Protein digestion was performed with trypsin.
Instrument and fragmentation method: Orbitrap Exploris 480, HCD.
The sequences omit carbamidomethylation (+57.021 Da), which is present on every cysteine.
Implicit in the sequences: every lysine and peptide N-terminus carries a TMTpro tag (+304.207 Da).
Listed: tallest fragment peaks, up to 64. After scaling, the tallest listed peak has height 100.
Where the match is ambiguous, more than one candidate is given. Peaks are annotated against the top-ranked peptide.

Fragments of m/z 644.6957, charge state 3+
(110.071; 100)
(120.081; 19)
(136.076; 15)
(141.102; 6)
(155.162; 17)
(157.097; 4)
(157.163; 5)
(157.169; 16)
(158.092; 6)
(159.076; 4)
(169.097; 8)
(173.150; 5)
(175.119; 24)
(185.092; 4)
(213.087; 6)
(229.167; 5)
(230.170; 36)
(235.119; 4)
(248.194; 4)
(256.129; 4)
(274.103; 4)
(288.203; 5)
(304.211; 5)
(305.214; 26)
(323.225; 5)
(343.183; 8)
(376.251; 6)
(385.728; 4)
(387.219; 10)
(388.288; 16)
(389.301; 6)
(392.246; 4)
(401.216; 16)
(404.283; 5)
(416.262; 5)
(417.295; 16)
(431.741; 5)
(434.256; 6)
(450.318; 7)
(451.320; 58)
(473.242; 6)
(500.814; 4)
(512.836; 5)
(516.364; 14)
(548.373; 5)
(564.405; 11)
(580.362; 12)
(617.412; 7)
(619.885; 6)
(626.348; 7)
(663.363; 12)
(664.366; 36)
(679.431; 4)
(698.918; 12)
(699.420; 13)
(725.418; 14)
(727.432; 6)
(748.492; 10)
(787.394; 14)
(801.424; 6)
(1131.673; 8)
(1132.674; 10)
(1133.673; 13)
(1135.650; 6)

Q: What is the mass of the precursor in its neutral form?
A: The value is 1931.065 Da, the product of (m/z − 1.00728) and 3.

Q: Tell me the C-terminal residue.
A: Lysine, i.e. K.

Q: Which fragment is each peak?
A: 451.320 y(1); 580.362 y(2); 679.431 y(3); 626.348 b(3); 725.418 b(4); 431.741 b(5) 2+; 110.071 Imm-H; 136.076 Imm-Y; 305.214 tag ion

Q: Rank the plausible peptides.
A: TGYVHIYDVEK
ID confidence: 99%
Lower-ranked matches: none close

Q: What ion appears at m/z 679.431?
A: m/z 679.431: y(3), the last 3 residues (VEK), charge 1+.

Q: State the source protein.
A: Kelch-like protein 22 (KLHL22, Q53GT1), residues 560 to 570.